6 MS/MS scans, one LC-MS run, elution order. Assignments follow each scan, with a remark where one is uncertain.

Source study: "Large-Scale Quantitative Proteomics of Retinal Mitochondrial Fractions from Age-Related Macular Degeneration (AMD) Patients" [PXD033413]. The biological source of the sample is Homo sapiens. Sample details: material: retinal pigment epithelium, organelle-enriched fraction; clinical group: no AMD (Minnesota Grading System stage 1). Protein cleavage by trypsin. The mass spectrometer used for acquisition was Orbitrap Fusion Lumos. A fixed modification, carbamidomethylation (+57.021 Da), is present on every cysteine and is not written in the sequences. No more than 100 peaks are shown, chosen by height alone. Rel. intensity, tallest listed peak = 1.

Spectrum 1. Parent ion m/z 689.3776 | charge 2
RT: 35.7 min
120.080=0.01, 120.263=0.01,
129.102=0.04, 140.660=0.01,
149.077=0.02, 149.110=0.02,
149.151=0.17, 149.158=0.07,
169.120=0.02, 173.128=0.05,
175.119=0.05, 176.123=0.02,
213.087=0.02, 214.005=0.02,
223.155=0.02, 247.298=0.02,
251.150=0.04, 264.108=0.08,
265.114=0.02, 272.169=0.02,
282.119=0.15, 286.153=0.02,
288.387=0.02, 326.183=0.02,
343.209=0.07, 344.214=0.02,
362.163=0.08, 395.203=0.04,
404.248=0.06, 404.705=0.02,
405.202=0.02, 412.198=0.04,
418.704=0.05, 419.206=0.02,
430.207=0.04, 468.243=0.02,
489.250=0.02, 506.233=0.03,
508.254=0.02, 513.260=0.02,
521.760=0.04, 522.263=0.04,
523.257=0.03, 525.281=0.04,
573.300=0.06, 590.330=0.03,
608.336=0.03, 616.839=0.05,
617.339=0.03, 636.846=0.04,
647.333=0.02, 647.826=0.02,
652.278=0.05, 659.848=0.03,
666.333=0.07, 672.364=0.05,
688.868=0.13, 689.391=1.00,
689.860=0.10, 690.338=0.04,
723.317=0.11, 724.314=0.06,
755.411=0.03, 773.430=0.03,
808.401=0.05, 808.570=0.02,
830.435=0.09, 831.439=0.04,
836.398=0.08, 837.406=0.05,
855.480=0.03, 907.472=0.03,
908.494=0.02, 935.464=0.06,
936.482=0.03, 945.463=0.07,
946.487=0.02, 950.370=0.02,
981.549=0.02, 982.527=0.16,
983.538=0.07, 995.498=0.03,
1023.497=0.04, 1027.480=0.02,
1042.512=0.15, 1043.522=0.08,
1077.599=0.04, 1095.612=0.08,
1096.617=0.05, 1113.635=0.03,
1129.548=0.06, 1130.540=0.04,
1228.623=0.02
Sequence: unassigned

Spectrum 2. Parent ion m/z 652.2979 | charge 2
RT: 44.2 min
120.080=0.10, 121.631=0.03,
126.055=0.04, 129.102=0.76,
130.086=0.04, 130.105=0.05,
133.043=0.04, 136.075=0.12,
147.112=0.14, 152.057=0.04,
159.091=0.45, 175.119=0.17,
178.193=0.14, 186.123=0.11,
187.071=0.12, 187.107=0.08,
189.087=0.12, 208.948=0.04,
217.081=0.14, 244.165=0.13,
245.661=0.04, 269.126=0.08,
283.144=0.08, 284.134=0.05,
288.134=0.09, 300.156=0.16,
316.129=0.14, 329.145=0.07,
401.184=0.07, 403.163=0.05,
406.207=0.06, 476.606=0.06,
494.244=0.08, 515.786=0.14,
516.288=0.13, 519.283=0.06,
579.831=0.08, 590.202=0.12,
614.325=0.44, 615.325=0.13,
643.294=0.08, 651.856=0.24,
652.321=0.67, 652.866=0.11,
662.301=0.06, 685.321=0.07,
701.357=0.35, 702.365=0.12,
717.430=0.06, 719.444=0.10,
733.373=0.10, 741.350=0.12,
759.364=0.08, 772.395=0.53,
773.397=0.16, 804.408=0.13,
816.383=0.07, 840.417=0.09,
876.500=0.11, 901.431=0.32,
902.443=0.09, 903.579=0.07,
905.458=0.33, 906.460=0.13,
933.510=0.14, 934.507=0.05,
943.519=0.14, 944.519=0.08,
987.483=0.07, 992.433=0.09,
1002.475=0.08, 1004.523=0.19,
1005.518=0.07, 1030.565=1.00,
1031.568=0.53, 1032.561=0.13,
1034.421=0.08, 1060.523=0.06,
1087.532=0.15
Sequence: SEWEASPGGLDR
Confidence: confident, 99%
Molecular formula: C55H82N16O21
Protein match: Sodium-coupled neutral amino acid transporter 7 (SLC38A7, Q9NVC3)
Identified fragments: imm. W (159.091), y1 (175.119), a2 (189.087), b2 (217.081), b3 (403.163), y6 (614.325), y6 isotope (615.325), precursor-H2O++ (643.294), y7 (701.357), y7 isotope (702.365), y8 (772.395), y8 isotope (773.397), y9 (901.431)
Likely co-fragmented peptide: EGIVTATEQEVK/2 at m/z 652.34, with y1 (147.112), b2 (187.071), b3 (300.156), y6 (733.373), y7 (804.408), y8 (905.458), y9 (1004.523)

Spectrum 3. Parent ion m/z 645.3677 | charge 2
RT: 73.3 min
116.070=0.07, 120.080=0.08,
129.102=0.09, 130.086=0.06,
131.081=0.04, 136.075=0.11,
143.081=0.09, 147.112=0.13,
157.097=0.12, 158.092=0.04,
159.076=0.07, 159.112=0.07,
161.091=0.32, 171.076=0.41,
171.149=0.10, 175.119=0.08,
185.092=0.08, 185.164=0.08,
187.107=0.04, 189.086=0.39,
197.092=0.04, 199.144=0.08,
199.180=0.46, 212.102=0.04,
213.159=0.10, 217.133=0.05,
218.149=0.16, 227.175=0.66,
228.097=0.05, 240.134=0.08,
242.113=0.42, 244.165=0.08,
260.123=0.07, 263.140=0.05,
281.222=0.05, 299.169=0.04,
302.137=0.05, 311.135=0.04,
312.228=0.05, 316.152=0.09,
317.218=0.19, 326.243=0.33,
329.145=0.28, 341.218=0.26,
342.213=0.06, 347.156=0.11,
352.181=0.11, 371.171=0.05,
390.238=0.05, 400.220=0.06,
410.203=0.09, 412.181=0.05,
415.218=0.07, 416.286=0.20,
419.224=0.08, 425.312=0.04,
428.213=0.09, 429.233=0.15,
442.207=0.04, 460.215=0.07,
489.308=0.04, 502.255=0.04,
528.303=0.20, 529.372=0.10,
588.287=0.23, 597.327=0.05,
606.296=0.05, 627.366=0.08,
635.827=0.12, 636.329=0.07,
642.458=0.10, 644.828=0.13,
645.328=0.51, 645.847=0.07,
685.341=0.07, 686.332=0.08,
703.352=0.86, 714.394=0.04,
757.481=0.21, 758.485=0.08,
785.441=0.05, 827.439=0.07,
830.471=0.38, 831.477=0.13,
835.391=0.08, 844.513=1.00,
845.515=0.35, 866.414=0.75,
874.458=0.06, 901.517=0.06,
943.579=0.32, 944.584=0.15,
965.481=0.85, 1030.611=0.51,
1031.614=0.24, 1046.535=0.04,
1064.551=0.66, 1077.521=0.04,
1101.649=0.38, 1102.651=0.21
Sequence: TSASVSDIIVVAK
Confidence: confident, 99%
Molecular formula: C56H100N14O20
Protein match: Transmembrane protein 98 (TMEM98, Q9Y2Y6)
Identified fragments: y1-H2O (129.102), y1-NH3 (130.086), y1 (147.112), a2 (161.091), b2-H2O (171.076), b2 (189.086), y2 (218.149), b3-H2O (242.113), b3 (260.123), internal-VSD (302.137), internal-IVV (312.228), internal-SDI (316.152), y3 (317.218), internal-IIV (326.243), b4-H2O (329.145), b4 (347.156), internal-VSDI (415.218), y4 (416.286), internal-IIVV (425.312), b5-H2O (428.213), internal-SDII (429.233), y5 (529.372), y6 (642.458), y7 (757.481), y7 isotope (758.485), y8 (844.513), y8 isotope (845.515), b9 (874.458), y9 (943.579), y9 isotope (944.584), y10 (1030.611), y10 isotope (1031.614), y11 (1101.649), y11 isotope (1102.651)

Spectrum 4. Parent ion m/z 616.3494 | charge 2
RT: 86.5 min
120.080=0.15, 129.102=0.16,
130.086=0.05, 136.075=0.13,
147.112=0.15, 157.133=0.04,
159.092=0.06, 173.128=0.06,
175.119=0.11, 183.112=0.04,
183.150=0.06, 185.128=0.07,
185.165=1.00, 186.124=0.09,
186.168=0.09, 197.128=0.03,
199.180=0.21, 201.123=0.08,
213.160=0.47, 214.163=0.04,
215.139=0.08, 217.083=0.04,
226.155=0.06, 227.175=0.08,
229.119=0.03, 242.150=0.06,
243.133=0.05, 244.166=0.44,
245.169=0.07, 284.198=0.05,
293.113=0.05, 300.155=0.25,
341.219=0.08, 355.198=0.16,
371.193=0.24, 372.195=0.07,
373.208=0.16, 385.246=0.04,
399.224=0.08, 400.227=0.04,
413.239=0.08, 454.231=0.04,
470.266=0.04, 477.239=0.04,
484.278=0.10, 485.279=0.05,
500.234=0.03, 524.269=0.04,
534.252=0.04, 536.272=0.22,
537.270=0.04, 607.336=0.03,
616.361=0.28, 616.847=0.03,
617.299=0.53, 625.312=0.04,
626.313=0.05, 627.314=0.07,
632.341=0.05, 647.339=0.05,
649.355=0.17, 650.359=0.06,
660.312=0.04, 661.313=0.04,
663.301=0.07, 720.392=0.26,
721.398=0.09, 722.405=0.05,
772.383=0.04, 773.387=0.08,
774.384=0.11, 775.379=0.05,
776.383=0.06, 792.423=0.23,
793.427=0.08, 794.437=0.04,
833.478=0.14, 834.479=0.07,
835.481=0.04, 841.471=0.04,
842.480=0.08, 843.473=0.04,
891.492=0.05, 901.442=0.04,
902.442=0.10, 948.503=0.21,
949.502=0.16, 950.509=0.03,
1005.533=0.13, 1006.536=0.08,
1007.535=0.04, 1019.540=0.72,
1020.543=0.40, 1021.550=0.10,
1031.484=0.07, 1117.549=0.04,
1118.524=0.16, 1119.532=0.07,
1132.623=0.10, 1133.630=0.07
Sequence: VLADLAIYEPK
Confidence: confident, 99%
Molecular formula: C58H94N12O17
Protein match: Large ribosomal subunit protein bL20m (MRPL20, Q9BYC9)
Identified fragments: y1-H2O (129.102), y1-NH3 (130.086), imm. Y (136.075), y1 (147.112), internal-LA-CO (157.133), internal-LA (185.128), a2 (185.165), a2 isotope (186.168), internal-DL-CO (201.123), b2 (213.160), b2 isotope (214.163), y2-H2O (226.155), internal-DL (229.119), y2 (244.166), y2 isotope (245.169), b3 (284.198), internal-YE (293.113), internal-LAD (300.155), y3-H2O (355.198), internal-ADLA (371.193), internal-ADLA isotope (372.195), y3 (373.208), b4 (399.224), b4 isotope (400.227), internal-LADL (413.239), y4 (536.272), y4 isotope (537.270), y5 (649.355), y5 isotope (650.359), y6 (720.392), y6 isotope (721.398), y6 2nd isotope (722.405), y7 (833.478), y7 isotope (834.479), y7 2nd isotope (835.481), y8 (948.503), y8 isotope (949.502), y8 2nd isotope (950.509), y9 (1019.540), y9 isotope (1020.543), y9 2nd isotope (1021.550), y10 (1132.623), y10 isotope (1133.630)

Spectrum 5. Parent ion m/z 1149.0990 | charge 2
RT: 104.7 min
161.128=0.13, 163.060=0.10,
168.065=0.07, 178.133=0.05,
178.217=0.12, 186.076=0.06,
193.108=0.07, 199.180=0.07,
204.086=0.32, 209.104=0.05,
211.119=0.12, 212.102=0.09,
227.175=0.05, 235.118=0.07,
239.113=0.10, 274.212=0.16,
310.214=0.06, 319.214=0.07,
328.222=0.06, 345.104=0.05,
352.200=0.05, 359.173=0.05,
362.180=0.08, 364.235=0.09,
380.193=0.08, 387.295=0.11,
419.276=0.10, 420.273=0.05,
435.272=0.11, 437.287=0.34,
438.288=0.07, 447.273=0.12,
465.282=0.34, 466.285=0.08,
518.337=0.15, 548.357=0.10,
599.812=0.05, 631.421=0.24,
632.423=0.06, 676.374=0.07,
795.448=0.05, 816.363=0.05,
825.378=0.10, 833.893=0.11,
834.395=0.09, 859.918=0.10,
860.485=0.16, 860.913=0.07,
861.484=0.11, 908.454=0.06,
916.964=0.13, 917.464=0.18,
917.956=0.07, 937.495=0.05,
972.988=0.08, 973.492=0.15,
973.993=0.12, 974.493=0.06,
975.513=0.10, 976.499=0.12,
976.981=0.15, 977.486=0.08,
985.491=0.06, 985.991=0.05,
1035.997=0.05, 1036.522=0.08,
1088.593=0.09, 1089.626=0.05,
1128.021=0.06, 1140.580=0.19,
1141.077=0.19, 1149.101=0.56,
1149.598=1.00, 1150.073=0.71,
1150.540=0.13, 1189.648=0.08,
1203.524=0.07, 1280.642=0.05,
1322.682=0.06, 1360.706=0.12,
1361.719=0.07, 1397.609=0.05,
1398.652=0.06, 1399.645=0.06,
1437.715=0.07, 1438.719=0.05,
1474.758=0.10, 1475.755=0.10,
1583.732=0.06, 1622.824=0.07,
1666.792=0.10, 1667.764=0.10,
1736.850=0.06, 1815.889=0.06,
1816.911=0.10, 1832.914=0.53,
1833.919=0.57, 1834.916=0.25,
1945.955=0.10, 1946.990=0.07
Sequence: none found

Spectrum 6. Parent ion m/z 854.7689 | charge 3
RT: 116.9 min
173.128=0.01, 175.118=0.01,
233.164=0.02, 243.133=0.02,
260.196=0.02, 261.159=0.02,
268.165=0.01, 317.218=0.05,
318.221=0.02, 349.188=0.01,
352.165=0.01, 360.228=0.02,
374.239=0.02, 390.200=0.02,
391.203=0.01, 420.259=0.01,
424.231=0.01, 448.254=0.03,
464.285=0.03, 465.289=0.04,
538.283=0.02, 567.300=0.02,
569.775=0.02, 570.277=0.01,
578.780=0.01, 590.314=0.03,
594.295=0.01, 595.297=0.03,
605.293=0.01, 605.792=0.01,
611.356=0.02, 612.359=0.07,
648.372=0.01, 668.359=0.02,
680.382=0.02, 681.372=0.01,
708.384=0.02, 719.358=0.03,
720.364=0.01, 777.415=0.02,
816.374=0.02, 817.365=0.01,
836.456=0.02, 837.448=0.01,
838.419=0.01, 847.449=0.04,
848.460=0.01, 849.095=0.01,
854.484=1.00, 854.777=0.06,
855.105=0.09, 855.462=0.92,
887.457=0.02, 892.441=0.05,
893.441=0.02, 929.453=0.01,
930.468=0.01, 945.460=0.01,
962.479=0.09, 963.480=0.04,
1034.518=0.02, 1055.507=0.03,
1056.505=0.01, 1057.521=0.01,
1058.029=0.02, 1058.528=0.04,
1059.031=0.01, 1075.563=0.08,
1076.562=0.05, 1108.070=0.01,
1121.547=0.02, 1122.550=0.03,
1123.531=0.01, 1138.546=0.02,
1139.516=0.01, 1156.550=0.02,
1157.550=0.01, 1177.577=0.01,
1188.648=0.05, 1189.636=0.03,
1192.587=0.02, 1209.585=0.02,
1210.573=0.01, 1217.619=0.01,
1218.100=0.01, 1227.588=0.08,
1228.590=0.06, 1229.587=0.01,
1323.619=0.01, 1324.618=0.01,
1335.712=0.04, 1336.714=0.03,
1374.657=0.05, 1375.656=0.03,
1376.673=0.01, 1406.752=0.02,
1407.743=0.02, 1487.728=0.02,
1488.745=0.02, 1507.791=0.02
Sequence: KGYVSLEDYTAFLIDKESENIK
Confidence: confident, 99%
Molecular formula: C116H180N26O39
Protein match: Spectrin alpha chain, erythrocytic 1 (SPTA1, P02549)
Identified fragments: internal-FL-CO (233.164), internal-LE (243.133), y2 (260.196), internal-FL (261.159), b3 (349.188), y3 (374.239), a4 (420.259), y7++ (424.231), b4 (448.254), y9++ (538.283), b10-H2O++ (569.775), b10-H2O++ isotope (570.277), b10++ (578.780), y5 (590.314), b11-H2O++ (605.293), b11-H2O++ isotope (605.792), b6 (648.372), y11++ (668.359), y6 (719.358), y6 isotope (720.364), b7 (777.415), y7 (847.449), y7 isotope (848.460), precursor-NH3+++ (849.095), b8 (892.441), b8 isotope (893.441), y8-NH3 (945.460), y8 (962.479), y8 isotope (963.480), b9 (1055.507), b9 isotope (1056.505), y18++ (1058.029), y9-NH3 (1058.528), y9 (1075.563), y9 isotope (1076.562), b10-H2O (1138.546), b10-NH3 (1139.516), b10 (1156.550), b10 isotope (1157.550), y10 (1188.648), b11-H2O (1209.585), b11-NH3 (1210.573), y21++ (1217.619), b11 (1227.588), b11 isotope (1228.590), b11 2nd isotope (1229.587), y11 (1335.712), y11 isotope (1336.714), b12 (1374.657), b12 isotope (1375.656), y12 (1406.752), b13 (1487.728), y13 (1507.791)